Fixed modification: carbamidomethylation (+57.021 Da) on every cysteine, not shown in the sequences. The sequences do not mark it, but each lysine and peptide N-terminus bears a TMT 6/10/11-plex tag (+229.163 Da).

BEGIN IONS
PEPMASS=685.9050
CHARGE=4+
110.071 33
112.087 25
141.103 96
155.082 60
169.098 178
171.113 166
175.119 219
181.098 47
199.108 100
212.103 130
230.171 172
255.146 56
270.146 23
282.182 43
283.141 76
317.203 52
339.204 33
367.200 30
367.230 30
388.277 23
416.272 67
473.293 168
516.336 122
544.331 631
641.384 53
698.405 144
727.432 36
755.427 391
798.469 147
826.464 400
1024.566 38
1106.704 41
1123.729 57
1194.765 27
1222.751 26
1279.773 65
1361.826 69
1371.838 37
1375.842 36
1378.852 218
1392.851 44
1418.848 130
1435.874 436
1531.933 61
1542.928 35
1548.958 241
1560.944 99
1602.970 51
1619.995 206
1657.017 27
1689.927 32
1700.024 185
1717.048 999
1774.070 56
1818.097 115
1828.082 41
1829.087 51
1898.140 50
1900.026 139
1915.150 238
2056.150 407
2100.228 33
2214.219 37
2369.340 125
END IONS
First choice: SVGAPGGAPTPALGPSAPQKPLRR
Conf.: 0.99
Modifications: only the fixed ones; Matched intensity: 83%; Backbone bonds with an ion: 17 of 23; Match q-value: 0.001; Protein: NHS-like protein 3 (NHSL3, Q9P206); Position in protein: 832-855; Neutral mass: 2739.591 Da
Peak assignments:
* 175.12 = y1
* 1123.73 = y7
* 1194.77 = y8
* 1378.85 = y10
* 1435.87 = y11
* 1548.96 = y12
* 1620.00 = y13
* 1717.05 = y14
* 1818.10 = y15
* 1915.15 = y16
* 2100.23 = y19
* 317.20 = b1
* 416.27 = b2
* 473.29 = b3
* 544.33 = b4
* 641.38 = b5
* 698.41 = b6
* 755.43 = b7
* 826.46 = b8
* 1024.57 = b10
* 1106.70 = y7-NH3
* 1361.83 = y10-NH3
* 1418.85 = y11-NH3
* 1531.93 = y12-NH3
* 1602.97 = y13-NH3
* 1700.02 = y14-NH3
* 388.28 = a2
* 516.34 = a4
* 727.43 = a7
* 798.47 = a8
* 141.10 = internal AP-CO
* 155.08 = internal PG
* 169.10 = internal AP
* 171.11 = internal LG
* 181.10 = internal PT-H2O
* 199.11 = internal PT
* 212.10 = internal PGG
* 270.15 = internal APT
* 282.18 = internal PAL
* 283.14 = internal GAPG
* 339.20 = internal PALG
* 367.20 = internal APTP
* 112.09 = Imm-R-NH3
* 230.17 = whole tag

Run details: Sample species: Homo sapiens. Sample details: strain: iPSC line with NKX2-1 GFP and SFTPC tdTomato reporters; material: iPSC-derived alveolar epithelial type 2 cells; genotype: doxycycline-inducible KRAS G12D in AAVS1; extract: whole proteome; tmt mix: doxycycline vs vehicle. The proteins underwent trypsin digestion. Spectra from Q Exactive HF-X. These are deconvoluted peaks, so an ion of higher charge, the precursor included, can appear at its 1+ m/z.